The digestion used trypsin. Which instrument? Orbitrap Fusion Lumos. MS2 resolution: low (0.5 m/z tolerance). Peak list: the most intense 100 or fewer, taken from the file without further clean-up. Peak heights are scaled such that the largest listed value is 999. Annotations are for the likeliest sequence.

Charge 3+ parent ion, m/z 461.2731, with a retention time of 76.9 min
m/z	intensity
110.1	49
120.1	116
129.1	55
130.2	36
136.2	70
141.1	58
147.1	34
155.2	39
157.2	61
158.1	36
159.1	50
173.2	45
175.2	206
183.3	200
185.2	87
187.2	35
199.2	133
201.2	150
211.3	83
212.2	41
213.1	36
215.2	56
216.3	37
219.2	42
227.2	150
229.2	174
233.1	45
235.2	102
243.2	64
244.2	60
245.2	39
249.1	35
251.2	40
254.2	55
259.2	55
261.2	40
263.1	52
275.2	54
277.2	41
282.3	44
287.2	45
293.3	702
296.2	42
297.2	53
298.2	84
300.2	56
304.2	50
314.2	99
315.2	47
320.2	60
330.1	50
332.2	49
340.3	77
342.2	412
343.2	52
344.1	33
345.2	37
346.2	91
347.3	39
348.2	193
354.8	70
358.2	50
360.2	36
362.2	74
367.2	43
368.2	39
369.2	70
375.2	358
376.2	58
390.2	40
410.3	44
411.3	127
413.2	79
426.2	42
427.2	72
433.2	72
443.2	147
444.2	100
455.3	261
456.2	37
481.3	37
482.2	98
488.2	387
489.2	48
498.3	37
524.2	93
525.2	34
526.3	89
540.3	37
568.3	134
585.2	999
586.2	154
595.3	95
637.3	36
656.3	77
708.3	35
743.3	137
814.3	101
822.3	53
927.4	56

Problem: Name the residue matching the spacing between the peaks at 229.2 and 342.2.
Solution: A difference of 113.0 is observed; it matches leucine or isoleucine (L/I), residue mass 113.1.

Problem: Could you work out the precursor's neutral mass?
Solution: 1380.797 Da, where the mass equals 3 times (m/z − 1.00728).

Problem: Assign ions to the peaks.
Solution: 175.2 = y1 | 304.2 = y2 | 375.2 = y3 | 488.2 = y4 | 585.2 = y5 | 293.3 = y5 2+ | 656.3 = y6 | 743.3 = y7 | 814.3 = y8 | 927.4 = y9 | 229.2 = b2 | 342.2 = b3 | 455.3 = b4 | 358.2 = y3-NH3 | 595.3 = b12-H2O 2+ | 314.2 = a3 | 568.3 = b5 or y5-NH3 | 376.2 = y3 13C | 456.2 = b4 13C | 489.2 = y4 13C | 586.2 = y5 13C

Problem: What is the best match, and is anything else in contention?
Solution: IDLLLASAPLAER
Assignment confidence: high
Other possibilities: n/a

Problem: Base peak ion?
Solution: m/z 585.2 is assigned as y5, that is, the last 5 residues (PLAER), charge 1+.

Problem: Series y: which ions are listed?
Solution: y1, y2, y3, y4, y5, y6, y7, y8 and y9.

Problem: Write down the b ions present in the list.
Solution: b2, b3 and b4.

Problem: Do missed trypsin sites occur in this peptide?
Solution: The peptide contains none.